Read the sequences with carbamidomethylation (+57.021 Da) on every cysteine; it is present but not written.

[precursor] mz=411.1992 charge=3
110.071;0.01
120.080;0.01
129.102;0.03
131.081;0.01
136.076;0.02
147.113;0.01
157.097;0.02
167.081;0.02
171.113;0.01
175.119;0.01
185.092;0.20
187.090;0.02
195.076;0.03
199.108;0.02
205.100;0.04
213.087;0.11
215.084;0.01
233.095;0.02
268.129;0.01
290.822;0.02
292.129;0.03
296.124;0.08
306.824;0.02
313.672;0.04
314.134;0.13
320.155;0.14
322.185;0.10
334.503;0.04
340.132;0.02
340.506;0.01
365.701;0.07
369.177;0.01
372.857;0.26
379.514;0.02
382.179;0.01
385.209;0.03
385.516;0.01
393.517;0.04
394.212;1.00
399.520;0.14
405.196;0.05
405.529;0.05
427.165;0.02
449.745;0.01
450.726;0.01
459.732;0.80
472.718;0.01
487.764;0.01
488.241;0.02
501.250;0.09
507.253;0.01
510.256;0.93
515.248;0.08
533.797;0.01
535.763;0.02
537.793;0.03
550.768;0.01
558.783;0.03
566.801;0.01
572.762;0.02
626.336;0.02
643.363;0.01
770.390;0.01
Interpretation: DPTMGSPGTRGR
Est. probability: 99%
Runners-up: n/a
Modified residues: none | Formula: C48H82N18O18S | Mass error: -1.4 ppm | Explained intensity: 82% | Bonds covered: 7 of 11 | Observed mass: 1230.576 Da | Residues whose order the peaks leave open: P7-G11
Matched peaks: y8(2+) 394.21 | y10(2+) 510.26 | y9(2+) 459.73 | y11(3+) 372.86 | a2 185.09 | b3 314.13 | b2 213.09 | y6(2+) 322.19 | y10-18(2+) 501.25 | b3-18 296.12 | y7(2+) 365.70 | precursor-18(3+) isotope 405.53 | precursor-18(3+) 405.20 | y6-17(2+) 313.67 | internal-TM-28 205.10 | y11(2+) 558.78 | y8-18(2+) 385.21 | b2-18 195.08 | internal-PT 199.11 | y6-17 626.34 | internal-TM 233.10 | y9(3+) 306.82 | b4-18 427.17 | y10(3+) 340.51 | internal-PT-28 171.11 | internal-TM-18 215.08 | y1 175.12 | y8-17 770.39 | y9-18(2+) 450.73 | y6 643.36

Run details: MS/MS fragmentation: HCD. Material: synthetic peptides.